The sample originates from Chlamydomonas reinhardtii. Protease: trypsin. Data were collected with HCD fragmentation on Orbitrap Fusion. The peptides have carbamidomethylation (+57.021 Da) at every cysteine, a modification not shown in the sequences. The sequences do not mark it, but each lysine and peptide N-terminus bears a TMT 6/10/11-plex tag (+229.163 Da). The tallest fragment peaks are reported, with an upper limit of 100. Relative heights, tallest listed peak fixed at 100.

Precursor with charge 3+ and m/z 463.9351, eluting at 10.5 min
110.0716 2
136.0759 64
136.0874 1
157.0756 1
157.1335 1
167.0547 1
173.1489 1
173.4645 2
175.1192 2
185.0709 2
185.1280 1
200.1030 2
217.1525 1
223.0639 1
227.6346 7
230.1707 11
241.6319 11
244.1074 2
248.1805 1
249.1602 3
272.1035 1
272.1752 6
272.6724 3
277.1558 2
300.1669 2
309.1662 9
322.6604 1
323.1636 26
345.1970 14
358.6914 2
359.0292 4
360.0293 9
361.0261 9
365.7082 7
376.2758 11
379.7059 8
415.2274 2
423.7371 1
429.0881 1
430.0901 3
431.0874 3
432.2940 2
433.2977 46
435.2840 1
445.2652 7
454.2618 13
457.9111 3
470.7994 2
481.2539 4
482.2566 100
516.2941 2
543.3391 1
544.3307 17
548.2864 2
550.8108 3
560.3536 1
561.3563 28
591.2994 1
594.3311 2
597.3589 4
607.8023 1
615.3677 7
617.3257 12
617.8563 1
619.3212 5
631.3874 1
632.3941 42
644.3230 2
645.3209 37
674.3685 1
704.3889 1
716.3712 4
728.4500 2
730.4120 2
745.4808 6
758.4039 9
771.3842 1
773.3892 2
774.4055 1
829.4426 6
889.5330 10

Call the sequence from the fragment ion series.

Neutral mass 1388.783 Da (precursor m/z 463.9351, 3+).

y ions read from the C-terminal end; the starting point is water plus a proton (19.018):
y1 376.2758: +357.2580 = K(+229.16)
y2 433.2977: +57.0219 = G
y3 561.3563: +128.0586 = Q
y4 632.3941: +71.0378 = A
y5 745.4808: +113.0867 = L/I
Gap between the last y ion and the whole peptide (MH+): 644.31 = an unresolved gap

For the b series, read from the N-terminus and start from a proton (1.007):
b1 345.1970: +344.1897 = D with the terminal +229.16
b2 482.2566: +137.0596 = H
b3 645.3209: +163.0643 = Y
b4 758.4039: +113.0830 = L/I
b5 829.4426: +71.0387 = A
Between the last b ion and the whole peptide (MH+ - H2O): 542.34 = an unresolved gap

For the matched peptide, DHYLAQGK, the calculated mass is 1388.782 Da. Telling L from I takes more than these masses.

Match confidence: 0.99
Peak assignments: 376.2758 y(1); 433.2977 y(2); 217.1525 y(2)++; 561.3563 y(3); 632.3941 y(4); 745.4808 y(5); 345.1970 b(1); 482.2566 b(2); 241.6319 b(2)++; 645.3209 b(3); 323.1636 b(3)++; 758.4039 b(4); 379.7059 b(4)++; 829.4426 b(5); 415.2274 b(5)++; 544.3307 y(3)-NH3; 615.3677 y(4)-NH3; 728.4500 y(5)-NH3; 454.2618 a(2); 617.3257 a(3); 730.4120 a(4); 157.1335 int LA-CO; 185.1280 int LA; 200.1030 int AQ; 249.1602 int YL-CO; 277.1558 int YL; 110.0716 imm(H); 136.0759 imm(Y); 230.1707 cleaved tag